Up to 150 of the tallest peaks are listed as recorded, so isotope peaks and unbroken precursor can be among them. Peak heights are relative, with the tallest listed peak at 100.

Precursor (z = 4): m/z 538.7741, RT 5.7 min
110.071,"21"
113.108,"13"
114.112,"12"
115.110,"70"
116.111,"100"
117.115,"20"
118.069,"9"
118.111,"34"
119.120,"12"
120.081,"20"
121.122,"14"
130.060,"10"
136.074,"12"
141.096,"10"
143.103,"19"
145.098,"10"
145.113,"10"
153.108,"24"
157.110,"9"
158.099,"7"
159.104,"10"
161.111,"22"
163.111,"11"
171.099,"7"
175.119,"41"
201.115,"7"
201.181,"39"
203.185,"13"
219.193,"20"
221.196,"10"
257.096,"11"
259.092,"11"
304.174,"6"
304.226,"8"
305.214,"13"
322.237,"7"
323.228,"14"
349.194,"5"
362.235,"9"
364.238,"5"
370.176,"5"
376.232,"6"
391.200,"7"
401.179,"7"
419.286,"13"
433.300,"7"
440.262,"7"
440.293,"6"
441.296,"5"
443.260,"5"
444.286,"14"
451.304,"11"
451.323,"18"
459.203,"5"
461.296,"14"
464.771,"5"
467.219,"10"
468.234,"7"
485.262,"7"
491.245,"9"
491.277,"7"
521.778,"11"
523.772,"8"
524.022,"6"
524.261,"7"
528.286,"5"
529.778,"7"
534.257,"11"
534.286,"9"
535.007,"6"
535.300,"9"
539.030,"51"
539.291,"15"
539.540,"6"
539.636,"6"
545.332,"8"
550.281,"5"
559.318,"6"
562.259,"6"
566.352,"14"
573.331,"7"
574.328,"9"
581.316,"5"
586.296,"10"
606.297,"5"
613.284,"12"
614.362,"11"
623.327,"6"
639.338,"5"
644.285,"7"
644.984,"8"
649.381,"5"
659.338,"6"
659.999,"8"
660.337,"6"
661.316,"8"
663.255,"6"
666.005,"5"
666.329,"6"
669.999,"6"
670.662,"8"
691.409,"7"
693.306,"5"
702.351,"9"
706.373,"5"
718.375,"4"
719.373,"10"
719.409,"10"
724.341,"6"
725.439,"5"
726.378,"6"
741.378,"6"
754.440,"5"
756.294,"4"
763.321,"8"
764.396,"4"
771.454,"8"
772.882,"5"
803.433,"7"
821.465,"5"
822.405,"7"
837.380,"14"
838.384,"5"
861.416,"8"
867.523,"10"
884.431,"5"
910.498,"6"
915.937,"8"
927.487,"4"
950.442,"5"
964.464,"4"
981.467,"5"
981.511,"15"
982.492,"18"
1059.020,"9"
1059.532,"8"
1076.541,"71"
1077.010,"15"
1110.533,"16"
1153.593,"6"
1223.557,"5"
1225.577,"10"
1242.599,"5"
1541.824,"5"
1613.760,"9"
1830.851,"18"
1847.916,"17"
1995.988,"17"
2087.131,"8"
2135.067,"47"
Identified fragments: 175.119 (y1 +R), 528.286 (y4 +PQQ), 521.778 (y8 2+), 586.296 (y9 2+ +E), 391.200 (y9 3+), 719.409 (b3 +(+304.21)-REE), 981.511 (b5 +FD), 491.245 (b5 2+), 1110.533 (b6 +E), 1225.577 (b7 +D), 613.284 (b7 2+), 861.416 (b11 2+), 659.999 (b13 3+ +QQ), 157.110 (y1-H2O), 910.498 (y7-NH3), 1153.593 (y9-H2O), 837.380 (y13-H2O 2+), 573.331 (b2-NH3), 964.464 (b5-NH3), 691.409 (a3), 1076.541 (prec 2+), 305.214 (cleaved tag), 113.108 (reporter), 114.112 (reporter), 115.110 (reporter), 116.111 (reporter), 117.115 (reporter), 118.111 (reporter), 119.120 (reporter), 121.122 (reporter), 660.337 (b13 3+ isotope)
Assignment: (+304.21)-REEFDEDRSRPQQR
Confidence: highly likely
Alternatives: nothing close
Elemental formula: C81[13C]7H142N31[15N]O31
Monoisotopic mass: 2151.0724 Da
Explained intensity: 34%
Backbone bonds with an ion: 7 of 13

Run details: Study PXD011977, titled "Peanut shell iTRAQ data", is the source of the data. Species of origin: Arachis hypogaea. Protease: trypsin. The data come from TripleTOF 5600.